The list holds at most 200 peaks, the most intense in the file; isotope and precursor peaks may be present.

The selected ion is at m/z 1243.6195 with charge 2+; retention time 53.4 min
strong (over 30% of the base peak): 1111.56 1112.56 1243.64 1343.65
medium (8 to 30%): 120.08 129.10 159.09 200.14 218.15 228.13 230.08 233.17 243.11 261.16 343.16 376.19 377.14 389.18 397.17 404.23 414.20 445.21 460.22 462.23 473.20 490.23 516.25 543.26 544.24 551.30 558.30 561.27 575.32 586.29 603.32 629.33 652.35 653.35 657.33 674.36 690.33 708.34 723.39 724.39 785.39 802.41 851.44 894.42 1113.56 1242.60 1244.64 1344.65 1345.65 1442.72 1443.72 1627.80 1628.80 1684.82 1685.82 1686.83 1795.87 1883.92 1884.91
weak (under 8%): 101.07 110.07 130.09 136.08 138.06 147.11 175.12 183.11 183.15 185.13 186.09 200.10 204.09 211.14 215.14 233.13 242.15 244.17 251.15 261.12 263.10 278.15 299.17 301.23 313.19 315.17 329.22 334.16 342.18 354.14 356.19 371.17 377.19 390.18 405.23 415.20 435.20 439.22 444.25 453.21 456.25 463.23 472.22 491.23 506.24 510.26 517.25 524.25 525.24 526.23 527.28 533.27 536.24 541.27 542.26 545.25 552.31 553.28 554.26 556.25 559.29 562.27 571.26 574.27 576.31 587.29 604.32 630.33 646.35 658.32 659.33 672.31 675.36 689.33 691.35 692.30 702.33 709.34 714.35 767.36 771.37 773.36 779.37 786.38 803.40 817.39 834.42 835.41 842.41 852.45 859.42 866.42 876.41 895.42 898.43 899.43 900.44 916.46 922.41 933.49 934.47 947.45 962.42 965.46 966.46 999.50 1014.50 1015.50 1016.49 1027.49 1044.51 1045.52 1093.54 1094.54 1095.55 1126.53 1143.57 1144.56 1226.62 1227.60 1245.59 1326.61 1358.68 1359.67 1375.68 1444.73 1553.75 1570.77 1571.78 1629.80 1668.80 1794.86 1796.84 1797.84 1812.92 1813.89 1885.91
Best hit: LFDNLAQGGQVTMPYQATFWAK
Chance of being right: 99%
Formula: C115H168N28O32S
Calculated monoisotopic mass: 2485.2100 Da
Cleavages seen: 19 of 21
Annotation: [(147.11, "y1"), (218.15, "y2"), (404.23, "y3"), (551.30, "y4"), (652.35, "y5"), (723.39, "y6"), (851.44, "y7"), (1014.50, "y8"), (1111.56, "y9"), (1343.65, "y11"), (1442.72, "y12"), (1570.77, "y13"), (1627.80, "y14"), (1684.82, "y15"), (1883.92, "y17"), (261.16, "b2"), (376.19, "b3"), (490.23, "b4"), (603.32, "b5"), (674.36, "b6"), (802.41, "b7"), (916.46, "b9"), (1044.51, "b10"), (1375.68, "b13"), (129.10, "y1-H2O"), (130.09, "y1-NH3"), (200.14, "y2-H2O"), (834.42, "y7-NH3"), (1093.54, "y9-H2O"), (1094.54, "y9-NH3"), (1326.61, "y11-NH3"), (1553.75, "y13-NH3"), (1794.86, "y16-H2O"), (1795.87, "y16-NH3"), (472.22, "b4-H2O"), (473.20, "b4-NH3"), (586.29, "b5-NH3"), (657.33, "b6-NH3"), (785.39, "b7-NH3"), (842.41, "b8-NH3"), (1027.49, "b10-NH3"), (1226.62, "b12-H2O"), (1227.60, "b12-NH3"), (233.17, "a2"), (462.23, "a4"), (575.32, "a5"), (185.13, "internal LA"), (186.09, "internal QG"), (200.10, "internal AQ"), (228.13, "internal NL"), (230.08, "internal DN"), (233.13, "internal PY-CO"), (243.11, "internal QGG"), (261.12, "internal PY"), (263.10, "internal FD"), (299.17, "internal NLA"), (313.19, "internal LAQ"), (334.16, "internal FW"), (342.18, "internal GGQV"), (343.16, "internal DNL"), (371.17, "internal QGGQ"), (377.14, "internal FDN"), (389.18, "internal PYQ"), (414.20, "internal DNLA"), (460.22, "internal PYQA"), (506.24, "internal ATFW"), (561.27, "internal PYQAT"), (708.34, "internal PYQATF"), (101.07, "immonium Q"), (120.08, "immonium F"), (136.08, "immonium Y"), (159.09, "immonium W"), (377.19, "b3 iso1"), (390.18, "internal PYQ iso1"), (405.23, "y3 iso1"), (415.20, "internal DNLA iso1"), (491.23, "b4 iso1"), (552.31, "y4 iso1"), (562.27, "internal PYQAT iso1"), (587.29, "b5-NH3 iso1"), (604.32, "b5 iso1"), (653.35, "y5 iso1"), (675.36, "b6 iso1"), (709.34, "internal PYQATF iso1"), (724.39, "y6 iso1"), (852.45, "y7 iso1"), (1045.52, "b10 iso1"), (1095.55, "y9-NH3 iso1"), (1112.56, "y9 iso1"), (1113.56, "y9 iso2"), (1344.65, "y11 iso1"), (1345.65, "y11 iso2"), (1443.72, "y12 iso1"), (1444.73, "y12 iso2"), (1571.78, "y13 iso1"), (1628.80, "y14 iso1"), (1629.80, "y14 iso2"), (1685.82, "y15 iso1"), (1686.83, "y15 iso2")]

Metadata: The protein sample was treated with trypsin for digestion. Note that the instrument was Q Exactive.